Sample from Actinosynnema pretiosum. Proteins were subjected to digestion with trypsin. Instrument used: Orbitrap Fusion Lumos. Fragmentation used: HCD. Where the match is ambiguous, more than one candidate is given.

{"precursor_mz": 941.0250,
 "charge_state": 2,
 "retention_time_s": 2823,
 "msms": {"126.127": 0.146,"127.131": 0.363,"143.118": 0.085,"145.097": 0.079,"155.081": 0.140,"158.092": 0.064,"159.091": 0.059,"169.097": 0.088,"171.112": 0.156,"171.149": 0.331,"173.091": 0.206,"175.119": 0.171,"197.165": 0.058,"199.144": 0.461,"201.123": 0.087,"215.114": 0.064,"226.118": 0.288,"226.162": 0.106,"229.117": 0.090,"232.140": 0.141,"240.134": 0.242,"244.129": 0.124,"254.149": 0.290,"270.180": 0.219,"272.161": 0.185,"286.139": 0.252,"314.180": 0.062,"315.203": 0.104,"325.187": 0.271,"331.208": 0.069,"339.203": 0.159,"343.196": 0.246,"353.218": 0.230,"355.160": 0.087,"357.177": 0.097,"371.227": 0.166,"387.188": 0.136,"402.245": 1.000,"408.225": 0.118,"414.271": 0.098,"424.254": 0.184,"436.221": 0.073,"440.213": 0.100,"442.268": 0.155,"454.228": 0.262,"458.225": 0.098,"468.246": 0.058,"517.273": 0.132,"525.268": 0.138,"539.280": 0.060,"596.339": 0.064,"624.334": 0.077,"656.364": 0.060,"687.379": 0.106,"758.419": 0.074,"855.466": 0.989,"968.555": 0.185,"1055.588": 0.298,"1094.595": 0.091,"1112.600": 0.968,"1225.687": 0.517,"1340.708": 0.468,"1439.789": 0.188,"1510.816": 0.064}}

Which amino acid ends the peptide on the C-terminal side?
Arginine, written R.

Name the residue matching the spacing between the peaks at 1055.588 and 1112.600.
It works out to 57.012, which fits glycine (G) (residue mass 57.021).

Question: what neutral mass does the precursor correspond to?
1880.035 Da, found by subtracting 1.00728 from the m/z and multiplying the difference by 2.

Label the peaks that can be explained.
175.119 y1 +R
232.140 y2 +G
331.208 y3 +V
402.245 y4 +A
517.273 y5 +D
687.379 y7 +AV
758.419 y8 +A
855.466 y9 +P
968.555 y10 +L
1055.588 y11 +S
1112.600 y12 +G
1225.687 y13 +I
1340.708 y14 +D
1439.789 y15 +V
1510.816 y16 +A
199.144 b2 +VV
270.180 b3 +A
371.227 b4 +T
442.268 b5 +A
656.364 b7 +VD
158.092 y1-NH3
215.114 y2-NH3
314.180 y3-NH3
1094.595 y12-H2O
353.218 b4-H2O
424.254 b5-H2O
171.149 a2
414.271 a5
143.118 internal-VA-CO
145.097 internal-AT-CO
155.081 internal-AT-H2O
169.097 internal-PA
171.112 internal-VA
173.091 internal-AT
201.123 internal-SL
226.118 internal-ATA-H2O
229.117 internal-DI
240.134 internal-PAA
244.129 internal-ATA
254.149 internal-VAT-H2O
272.161 internal-VAT
286.139 internal-AVD
339.203 internal-PAAV
343.196 internal-VATA
357.177 internal-AAVD
387.188 internal-TAVD
454.228 internal-PAAVD
525.268 internal-PAAVDA

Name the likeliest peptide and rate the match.
VVATAVDIGSLPAAVDAVGR
Match probability: 99%

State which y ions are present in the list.
y1, y2, y3, y4, y5, y7, y8, y9, y10, y11, y12, y13, y14, y15 and y16.